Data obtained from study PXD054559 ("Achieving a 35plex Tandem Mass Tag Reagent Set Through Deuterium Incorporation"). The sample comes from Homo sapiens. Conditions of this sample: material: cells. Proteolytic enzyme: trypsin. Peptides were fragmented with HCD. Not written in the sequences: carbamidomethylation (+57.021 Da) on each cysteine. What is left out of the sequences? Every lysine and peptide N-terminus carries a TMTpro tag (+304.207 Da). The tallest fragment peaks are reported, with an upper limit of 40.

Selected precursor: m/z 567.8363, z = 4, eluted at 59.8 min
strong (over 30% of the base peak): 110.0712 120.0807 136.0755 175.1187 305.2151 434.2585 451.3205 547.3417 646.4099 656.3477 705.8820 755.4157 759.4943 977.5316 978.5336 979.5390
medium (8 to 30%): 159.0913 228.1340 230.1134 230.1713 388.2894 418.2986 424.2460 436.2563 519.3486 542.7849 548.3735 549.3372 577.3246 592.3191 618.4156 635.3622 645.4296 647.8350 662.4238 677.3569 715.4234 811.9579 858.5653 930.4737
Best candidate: ELVLVVQVHNRPEYLR
Posterior probability: 99%
Close rivals: none found
Modified residues: only the fixed ones
Molecular formula: C97[13C]7H171N27[15N]2O27
Bonds covered: 10 of 15
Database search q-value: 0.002
Source protein: Alpha-1,6-mannosyl-glycoprotein 2-beta-N-acetylglucosaminyltransferase (MGAT2, Q10469)
Organism: Homo sapiens
Neutral mass: 2267.316 Da
Labelled peaks:
110.0712 imm H
136.0755 imm Y
175.1187 y1
228.1340 int(VQ)
305.2151 tag ion
434.2585 b1
519.3486 a2
542.7849 y8 2+
547.3417 b2
592.3191 y9 2+
618.4156 a3
646.4099 b3
647.8350 y10-NH3 2+
656.3477 y10 2+
677.3569 y5
705.8820 y11 2+
755.4157 y12 2+
759.4943 b4
811.9579 y13 2+
858.5653 b5
930.4737 y7-NH3